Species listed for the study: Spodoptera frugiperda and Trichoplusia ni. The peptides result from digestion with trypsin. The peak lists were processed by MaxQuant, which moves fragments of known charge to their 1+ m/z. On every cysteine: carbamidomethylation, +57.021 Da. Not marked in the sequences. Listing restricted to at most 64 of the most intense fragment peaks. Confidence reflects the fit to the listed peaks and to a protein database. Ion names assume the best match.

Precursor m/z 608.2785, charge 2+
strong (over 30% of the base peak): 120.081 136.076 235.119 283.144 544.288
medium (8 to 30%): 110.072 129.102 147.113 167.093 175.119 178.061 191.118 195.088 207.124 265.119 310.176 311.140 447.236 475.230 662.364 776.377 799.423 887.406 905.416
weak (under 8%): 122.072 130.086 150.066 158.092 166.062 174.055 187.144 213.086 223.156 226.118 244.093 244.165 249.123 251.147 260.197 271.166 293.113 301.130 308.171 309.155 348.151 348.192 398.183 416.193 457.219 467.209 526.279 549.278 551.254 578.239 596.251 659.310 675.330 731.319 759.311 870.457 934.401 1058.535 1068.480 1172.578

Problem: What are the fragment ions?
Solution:
* 147.113 = y1 +K
* 310.176 = y2 +Y
* 447.236 = y3 +H
* 544.288 = y4 +P
* 675.330 = y5 +M
* 776.377 = y6 +T
* 905.416 = y7 +E
* 1068.480 = y8 +Y
* 311.140 = b2 +FY
* 129.102 = y1-H2O
* 130.086 = y1-NH3
* 526.279 = y4-H2O
* 887.406 = y7-H2O
* 283.144 = a2
* 207.124 = int(PH-CO)
* 235.119 = int(PH)
* 265.119 = int(YE-CO)
* 293.113 = int(YE)
* 301.130 = int(HY)
* 398.183 = int(PHY)
* 467.209 = int(TMPH)
* 110.072 = immonium H
* 120.081 = immonium F
* 136.076 = immonium Y

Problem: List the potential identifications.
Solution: FYETMPHYK
Est. probability: 0.99

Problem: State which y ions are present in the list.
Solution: y1, y2, y3, y4, y5, y6, y7 and y8.